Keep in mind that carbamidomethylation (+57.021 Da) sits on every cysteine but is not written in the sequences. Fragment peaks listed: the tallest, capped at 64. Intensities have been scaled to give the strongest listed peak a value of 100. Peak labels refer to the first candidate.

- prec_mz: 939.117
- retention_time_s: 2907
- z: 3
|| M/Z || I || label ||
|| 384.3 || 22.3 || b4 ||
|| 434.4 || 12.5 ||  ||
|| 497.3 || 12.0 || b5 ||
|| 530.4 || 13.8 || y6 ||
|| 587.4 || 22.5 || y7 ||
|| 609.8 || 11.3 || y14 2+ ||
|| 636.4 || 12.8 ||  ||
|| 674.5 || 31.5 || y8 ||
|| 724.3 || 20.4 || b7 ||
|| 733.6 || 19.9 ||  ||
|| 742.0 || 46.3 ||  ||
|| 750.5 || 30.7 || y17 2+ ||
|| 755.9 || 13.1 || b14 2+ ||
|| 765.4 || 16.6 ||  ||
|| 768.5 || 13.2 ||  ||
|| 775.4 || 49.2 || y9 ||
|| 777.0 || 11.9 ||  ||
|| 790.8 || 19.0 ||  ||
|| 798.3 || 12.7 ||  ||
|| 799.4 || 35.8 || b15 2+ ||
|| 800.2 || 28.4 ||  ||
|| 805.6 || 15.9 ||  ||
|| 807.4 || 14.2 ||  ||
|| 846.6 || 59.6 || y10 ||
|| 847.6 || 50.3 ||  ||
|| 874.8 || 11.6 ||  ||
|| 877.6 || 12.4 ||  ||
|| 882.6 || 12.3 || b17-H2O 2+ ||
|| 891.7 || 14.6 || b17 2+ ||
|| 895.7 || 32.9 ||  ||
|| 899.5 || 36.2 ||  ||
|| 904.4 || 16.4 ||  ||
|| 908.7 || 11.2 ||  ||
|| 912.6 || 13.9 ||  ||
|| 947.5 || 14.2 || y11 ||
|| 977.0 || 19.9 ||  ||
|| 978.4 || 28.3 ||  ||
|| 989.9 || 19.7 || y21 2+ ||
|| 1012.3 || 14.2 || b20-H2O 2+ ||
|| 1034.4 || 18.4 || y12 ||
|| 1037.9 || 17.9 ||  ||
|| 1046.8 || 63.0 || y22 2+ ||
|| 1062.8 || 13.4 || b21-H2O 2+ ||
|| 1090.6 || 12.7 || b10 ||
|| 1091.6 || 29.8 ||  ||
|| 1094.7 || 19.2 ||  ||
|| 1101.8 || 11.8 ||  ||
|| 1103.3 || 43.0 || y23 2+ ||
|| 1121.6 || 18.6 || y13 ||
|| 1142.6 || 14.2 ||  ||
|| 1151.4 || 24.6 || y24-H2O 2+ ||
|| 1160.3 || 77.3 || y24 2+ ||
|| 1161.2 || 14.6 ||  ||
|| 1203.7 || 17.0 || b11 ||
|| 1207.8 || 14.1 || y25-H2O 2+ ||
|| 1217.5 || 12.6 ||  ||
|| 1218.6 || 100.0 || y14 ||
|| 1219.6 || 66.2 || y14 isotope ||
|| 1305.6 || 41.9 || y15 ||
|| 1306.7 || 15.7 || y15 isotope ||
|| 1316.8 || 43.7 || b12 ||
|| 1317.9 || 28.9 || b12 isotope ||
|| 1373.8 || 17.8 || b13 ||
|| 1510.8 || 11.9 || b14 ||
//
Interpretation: (pyro)-QGSQLNLNDHLLGHSPSSTATSGPGGGSR
Est. probability: 99%
Chemical formula: C115H183N39O44 | Calculated mass: 2814.3281 Da | Explained intensity: 64% | Bonds covered: 19 of 28 | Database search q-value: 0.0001 | Observed mass: 2814.329 Da | Residues whose order the peaks leave open: Q1-Q4, D9-H10, P24-R29

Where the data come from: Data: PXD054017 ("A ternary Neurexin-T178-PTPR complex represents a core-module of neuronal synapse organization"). Species listed for the study: Mus musculus and Rattus norvegicus. Experimental condition: material: brain membrane fraction; genotype: NRX3 knockout; treatment: affinity purification with anti-NRX3; method: Orbitrap Elite, CID top10. Protease used: trypsin. The technique used to fragment the peptides was CID. Expect fragment mass errors of up to 0.5 m/z.